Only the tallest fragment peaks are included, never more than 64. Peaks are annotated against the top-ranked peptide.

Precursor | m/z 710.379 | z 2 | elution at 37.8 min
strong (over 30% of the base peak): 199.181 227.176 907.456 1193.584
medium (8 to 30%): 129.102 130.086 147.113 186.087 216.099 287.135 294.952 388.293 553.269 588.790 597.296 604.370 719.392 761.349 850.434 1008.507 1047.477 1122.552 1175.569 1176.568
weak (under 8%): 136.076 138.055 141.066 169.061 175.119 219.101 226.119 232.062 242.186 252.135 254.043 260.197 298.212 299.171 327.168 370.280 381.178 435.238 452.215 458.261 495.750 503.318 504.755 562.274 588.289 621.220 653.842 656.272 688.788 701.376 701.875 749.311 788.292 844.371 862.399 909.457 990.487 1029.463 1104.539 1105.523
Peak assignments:
- y1+ +K, 147.11
- y2+ +I, 260.20
- y3+ +K, 388.29
- y4+ +D, 503.32
- y5+ +T, 604.37
- y6+ +D, 719.39
- y7+ +M, 850.43
- y8+ +G, 907.46
- y9+ +T, 1008.51
- y9++, 504.76
- y10+ +N, 1122.55
- y11+ +A, 1193.58
- y11++, 597.30
- y12++ +I, 653.84
- b2+ +LI, 227.18
- b3+ +A, 298.21
- b7+, 701.38
- y1-H2O+, 129.10
- y1-NH3+, 130.09
- y2-H2O+, 242.19
- y3-H2O+, 370.28
- y9-H2O+, 990.49
- y9-H2O++, 495.75
- y10-H2O+, 1104.54
- y10-NH3+, 1105.52
- y10-NH3++, 553.27
- y11-H2O+, 1175.57
- y11-NH3+, 1176.57
- y11-H2O++, 588.29
- y11-NH3++, 588.79
- a2+, 199.18
- parent-NH3++, 701.88
- internal-AN, 186.09
- internal-NT, 216.10
- internal-ANT, 287.14
- internal-IAN, 299.17
- internal-TDKI, 458.26
Peptide: LIANTGMDTDKIK
Assignment confidence: firm
Molecular formula: C60H106N16O21S | Intensity explained: 84% | Bonds covered: 12 of 12 | From protein: T-complex protein 1 subunit beta (CCT2, P78371) | Residues: 238-250 | Species: Homo sapiens | Precursor neutral mass: 1418.743 Da

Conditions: organism=Homo sapiens. Peptides were fragmented with HCD.